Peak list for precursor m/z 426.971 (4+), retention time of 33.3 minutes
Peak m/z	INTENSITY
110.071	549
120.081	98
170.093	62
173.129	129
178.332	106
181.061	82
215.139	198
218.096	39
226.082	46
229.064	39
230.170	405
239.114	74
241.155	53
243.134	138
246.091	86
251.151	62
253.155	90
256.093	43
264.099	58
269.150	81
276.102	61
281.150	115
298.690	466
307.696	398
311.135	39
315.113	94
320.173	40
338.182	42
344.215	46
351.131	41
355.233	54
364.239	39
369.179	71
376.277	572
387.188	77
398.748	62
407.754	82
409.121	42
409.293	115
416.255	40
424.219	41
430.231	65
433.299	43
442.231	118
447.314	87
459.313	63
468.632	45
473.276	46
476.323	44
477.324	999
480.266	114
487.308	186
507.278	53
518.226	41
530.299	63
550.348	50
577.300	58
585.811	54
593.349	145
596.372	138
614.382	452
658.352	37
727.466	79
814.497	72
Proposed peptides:
#1 LESGMQNMSIHTK(tmt)	confident
Modified residues: a TMT 6/10/11-plex tag on K13
Chemical formula: C68[13C]4H122N19[15N]O23S2
Calculated mass: 1703.8538 Da
Intensity explained: 69%
Bonds covered: 10 of 12
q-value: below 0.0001
Protein: Keratin, type II cytoskeletal 8 (KRT8, P05787)
Position in protein: 402-414
Residues whose order the peaks leave open: L1-E2, S3-G4
Annotated peaks: {"110.071": "imm. H", "215.139": "a2", "218.096": "int NM-CO", "230.170": "tag ion", "239.114": "int HT", "243.134": "b2", "246.091": "int NM", "251.151": "int IH", "276.102": "int SGM", "298.690": "y3-H2O++", "307.696": "y3++", "320.173": "int SIH-H2O", "338.182": "int SIH", "355.233": "y4-H2O++", "364.239": "y4++", "369.179": "b4-H2O", "376.277": "y1", "387.188": "b4", "398.748": "y5-H2O++", "407.754": "y5++", "459.313": "y2-H2O", "473.276": "y6++", "477.324": "y2", "518.226": "b5", "530.299": "y7++", "585.811": "y8-NH3++", "596.372": "y3-H2O", "614.382": "y3", "727.466": "y4", "814.497": "y5"}

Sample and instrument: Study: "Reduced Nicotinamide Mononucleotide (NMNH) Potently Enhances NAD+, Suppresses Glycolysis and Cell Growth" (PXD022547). The material is from Homo sapiens. Protein digestion was performed with trypsin. Acquisition details: instrument Orbitrap Fusion Lumos, fragmentation HCD.